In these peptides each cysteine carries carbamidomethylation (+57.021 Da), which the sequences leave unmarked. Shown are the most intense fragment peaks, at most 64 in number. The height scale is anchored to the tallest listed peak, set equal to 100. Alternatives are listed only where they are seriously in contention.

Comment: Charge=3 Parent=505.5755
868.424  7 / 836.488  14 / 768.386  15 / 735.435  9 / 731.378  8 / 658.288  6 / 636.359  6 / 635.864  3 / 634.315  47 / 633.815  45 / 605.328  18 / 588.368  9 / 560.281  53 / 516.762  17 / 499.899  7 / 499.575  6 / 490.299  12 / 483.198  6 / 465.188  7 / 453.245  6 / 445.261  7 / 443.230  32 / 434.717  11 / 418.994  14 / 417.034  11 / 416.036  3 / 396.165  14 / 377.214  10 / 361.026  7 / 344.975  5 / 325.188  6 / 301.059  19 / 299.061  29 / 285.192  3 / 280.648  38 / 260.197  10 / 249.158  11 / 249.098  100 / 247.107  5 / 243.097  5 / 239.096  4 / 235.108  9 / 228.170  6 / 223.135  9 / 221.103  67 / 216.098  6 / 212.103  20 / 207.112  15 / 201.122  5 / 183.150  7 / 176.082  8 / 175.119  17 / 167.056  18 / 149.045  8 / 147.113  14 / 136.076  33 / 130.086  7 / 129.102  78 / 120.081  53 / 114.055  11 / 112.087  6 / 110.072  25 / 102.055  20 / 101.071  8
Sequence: [Gln->pyro-Glu]-QHFSFPLDDRNR (99%)
Chemical formula: C67H95N21O20
Theoretical neutral mass: 1513.7062 Da
Matched intensity: 51%
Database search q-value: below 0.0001
Species: Mus musculus
Neutral mass: 1513.705 Da
Ions assigned:
- y1, 175.119
- y3, 445.261
- y3++, 223.135
- y4++, 280.648
- y7++, 443.230
- y8++, 516.762
- y10++, 633.815
- b2, 249.098
- b3, 396.165
- b4, 483.198
- y5-NH3, 658.288
- y7-NH3, 868.424
- y7-NH3++, 434.717
- b4-H2O, 465.188
- a2, 221.103
- parent-H2O+++, 499.575
- parent-NH3+++, 499.899
- internal FS-CO, 207.112
- internal FS, 235.108
- Q immonium, 101.071
- H immonium, 110.072
- R-NH3 immonium, 112.087
- F immonium, 120.081
- y10++ isotope, 634.315

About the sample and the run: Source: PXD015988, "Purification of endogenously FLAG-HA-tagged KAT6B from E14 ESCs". The sample originates from Mus musculus. Recorded for this sample: strain: E14 embryonic stem cells; material: nuclear extract; genotype: endogenous N-terminal FLAG-HA-tagged Kat6b; treatment: FLAG affinity purification, bait KAT6B; extract: anti-FLAG pull-down eluate, in-gel trypsin digest. Proteins were proteolysed with trypsin. How were the spectra acquired? On Orbitrap Fusion Lumos, using HCD.